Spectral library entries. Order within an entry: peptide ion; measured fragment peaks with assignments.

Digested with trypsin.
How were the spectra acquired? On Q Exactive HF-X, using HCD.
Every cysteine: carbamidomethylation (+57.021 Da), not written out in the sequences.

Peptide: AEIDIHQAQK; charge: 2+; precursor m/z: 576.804
84.0448 172 imm(E-H2O)
84.0813 355 imm(K-NH3)
86.0601 108
86.0969 999 imm(L/I)
88.0399 101 imm(D)
101.0711 141 imm(Q)
102.0551 251 imm(E)
110.0714 393 imm(H)
112.0874 114
115.0869 154
120.0808 201
129.1020 784 y1-H2O
130.0857 351 y1-NH3
133.0431 179
136.0755 439
145.0973 99
147.0763 257
147.1127 538 y1
155.0815 207
173.0920 578 a2
175.1188 413
201.0868 818 b2
201.1224 135
215.1395 90
215.6496 855
225.0970 123
235.1464 88
239.0939 153
240.1333 185
244.1664 155
246.1436 131
248.1607 89
253.0928 429
258.1437 94 y2-NH3
285.0101 90
304.9953 104
310.1125 166
312.1547 168
313.1580 207
330.1648 210
331.1693 282 b6-H2O²⁺
346.2081 105 y3
348.1634 89
355.0691 429
381.1522 151
403.1968 126
420.2190 204 y7²⁺
429.1918 132
462.2433 94
474.2666 173 y4
476.7640 262 y8²⁺
494.2365 111 int DIHQ
513.3347 118
532.2815 117 y9-H2O²⁺
542.2342 119
559.2686 206
568.2756 99
611.3268 316 y5
724.4088 227 y6
807.3931 96 b7
839.4355 375 y7
872.7153 98
891.3214 88
952.5223 160 y8
ID confidence: firm

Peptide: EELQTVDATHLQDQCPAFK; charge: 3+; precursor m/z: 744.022
159.1124 206
173.1288 207
175.1181 272
197.1287 199
201.1221 253
202.1058 170
212.1024 164
213.0878 325
215.1389 164
231.0962 533 a2
240.1337 216
241.0811 304 b2-H2O
242.1495 499
258.1433 170
259.0916 940 b2
294.1793 200 y2
298.2003 978
304.9940 236
346.1474 170
354.1681 320 b3-H2O
380.1927 206
385.2689 999
442.2432 439
449.1918 289
462.2704 508 y4
493.2798 356
502.2495 257
529.3080 974
560.2697 442
608.2934 178
612.2557 480
622.3009 561 y5
623.3630 231
643.3843 294
708.3432 182 y12²⁺
708.8378 215
711.3230 258
726.4017 448
727.3727 255
750.3534 180 y6
765.8512 545 y13²⁺
815.3872 515 b7
857.4102 255 y15-NH3²⁺
858.3849 273
865.3837 202 y7
865.9129 993 y15²⁺
866.9026 195
882.4819 310
898.4788 185
912.4149 209
912.9301 216
920.9340 184 y16-H2O²⁺
921.4296 587 y16-NH3²⁺
959.4374 454
986.4858 257 y17²⁺
993.4418 414 y8
995.5552 380
1087.4899 366
1100.4713 221
1106.5265 385 y9
1108.6451 238
1243.5754 251 y10
1245.5291 185
1247.5314 271
ID confidence: firm

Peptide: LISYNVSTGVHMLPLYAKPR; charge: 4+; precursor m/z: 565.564
173.1287 102
175.0896 120
175.1190 253 y1
183.1487 83
186.1237 129
187.1075 91
197.1291 96
199.1803 999 a2
200.1405 87
201.1241 97
203.0853 129
223.1077 716
227.1748 269 b2
228.1341 114
235.1433 457
249.1233 105
251.1019 161
263.1393 137
272.1706 205 y2
274.1213 118
274.1873 126
277.1189 139
278.1144 101
302.0830 87
304.9913 118
341.2184 125
351.2046 90
365.1458 151 int SYN
434.2157 89
501.2467 94
522.2816 95
527.3138 123
552.2782 238
559.3204 95
562.2791 123
563.2756 84
578.8397 164
634.3619 176 y5
665.3626 177
675.3594 217
716.8940 309
741.9136 87 y13²⁺
757.4398 223
759.4191 129
766.4468 194
785.4265 430 y14²⁺
787.4121 128
788.4339 127
789.4475 104
812.4220 216
815.3817 172
834.9680 233 y15²⁺
844.5104 403 y7
872.4913 230
884.4621 82
891.9854 186 y16²⁺
892.4913 224 y16²⁺ 13C
902.4865 487
903.4883 502
927.5433 123
957.5857 229 y8
1043.5736 95
1088.6290 106 y9
1225.6871 143 y10
ID confidence: firm

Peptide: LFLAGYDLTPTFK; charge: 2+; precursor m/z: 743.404
105.0730 20
110.0715 23
120.0809 615 imm(F)
120.0906 35
129.1022 70 y1-H2O
130.0864 52 y1-NH3
136.0758 244 imm(Y)
136.0867 35
144.0784 22
147.1123 50 y1
155.0824 27
157.1337 87 int LA-CO
159.0914 53
169.1331 46
171.1130 27 int TP-CO
175.1195 63
183.1488 22
185.1283 97 int LA
188.2038 22
197.1286 43 int LT-H2O
199.1073 46 int TP
201.1229 66 int DL-CO
215.1393 33 int LT
217.1368 25
229.1177 28 int DL
233.1645 860 a2
242.1498 94 int LAG
244.1668 36
246.1557 35
261.1595 999 b2
266.2621 21
276.1735 24
294.1805 80 y2
304.9902 48
328.1651 36 int PTF-H2O
329.2219 24
332.1965 39 int FLA
336.1194 41 int GYD
346.1778 32 int PTF
374.2430 210 b3
377.2203 26 y3-H2O
395.2298 32 y3
407.1503 24
426.1384 55
445.2816 24 b4
471.2949 47
474.2725 77 y4-H2O
492.2811 694 y4
550.2515 50
593.3318 130 y5
627.4014 94
706.4106 83 y6
821.4369 138 y7
984.5182 109
985.4936 40
1041.5238 419 y9
1061.5409 27
1094.5392 37 y10-H2O
1112.5586 345 y10
1194.5905 27
1225.6390 185 y11
1372.7035 48 y12
ID confidence: firm